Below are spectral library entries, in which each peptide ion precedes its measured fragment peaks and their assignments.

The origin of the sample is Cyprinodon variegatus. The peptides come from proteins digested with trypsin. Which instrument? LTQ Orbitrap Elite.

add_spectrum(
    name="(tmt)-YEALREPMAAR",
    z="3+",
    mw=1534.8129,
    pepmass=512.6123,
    ms2=[(102.055, 16.7, "imm(E)"), (112.087, 14.3, "imm(R-NH3)"), (136.076, 27.1, "imm(Y)"), (141.103, 15.6), (175.119, 77.9, "y1"), (193.097, 56.2), (230.170, 67.8, "tag ion"), (248.181, 25.0), (251.248, 67.7), (253.242, 69.3), (255.249, 100.0), (255.261, 66.7), (257.255, 43.5), (257.268, 40.1), (261.269, 39.5), (276.134, 24.5), (315.177, 29.6, "y8^3"), (317.200, 53.3), (376.276, 25.1), (393.233, 22.8, "b1"), (429.089, 15.9), (444.474, 18.2), (444.507, 36.3), (521.292, 18.5), (522.276, 40.2, "b2"), (525.360, 16.7), (545.286, 71.3, "y5"), (593.312, 49.5, "b3"), (616.365, 24.9), (673.446, 21.9), (674.331, 18.3, "y6"), (862.495, 21.4, "b5"), (963.542, 28.8, "a6"), (991.539, 27.4, "b6"), (1014.549, 15.6, "y9"), (1191.645, 20.1, "a8"), (1219.632, 23.5, "b8"), (1262.679, 25.3), (1380.703, 55.5), (1535.819, 62.5, "precursor")]
)
ID confidence: near certain

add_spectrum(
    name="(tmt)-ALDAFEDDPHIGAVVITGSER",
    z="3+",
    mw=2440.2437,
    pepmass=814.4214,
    ms2=[(110.071, 41.4, "imm(H)"), (120.081, 22.5, "imm(F)"), (155.081, 14.6), (166.061, 11.5), (175.119, 15.1, "y1"), (207.124, 24.2, "internal PH-CO"), (223.155, 16.5), (228.134, 11.7, "internal GAV"), (230.170, 30.4, "tag ion"), (235.119, 43.0, "internal PH"), (251.248, 25.0), (255.249, 27.8), (255.261, 18.1), (261.268, 7.5), (268.166, 10.8), (272.161, 10.7, "internal ITG"), (273.212, 11.8, "a1"), (285.192, 18.1), (301.207, 13.4, "b1"), (327.202, 12.4, "internal GAVV"), (396.225, 16.1), (429.089, 28.0), (529.318, 61.9, "b3"), (549.265, 8.3, "y5"), (600.356, 59.9, "b4"), (719.425, 12.5, "a5"), (747.420, 19.6, "b5"), (876.461, 11.7, "b6"), (931.520, 11.7, "y9"), (988.542, 100.0, "y10"), (991.486, 12.4, "b7"), (1101.623, 62.8, "y11"), (1106.519, 96.7, "b8"), (1238.678, 10.5, "y12"), (1288.083, 10.4), (1370.801, 7.5), (1633.364, 8.0), (1828.150, 8.7), (1887.080, 8.9), (1943.638, 9.7)]
)
ID confidence: near certain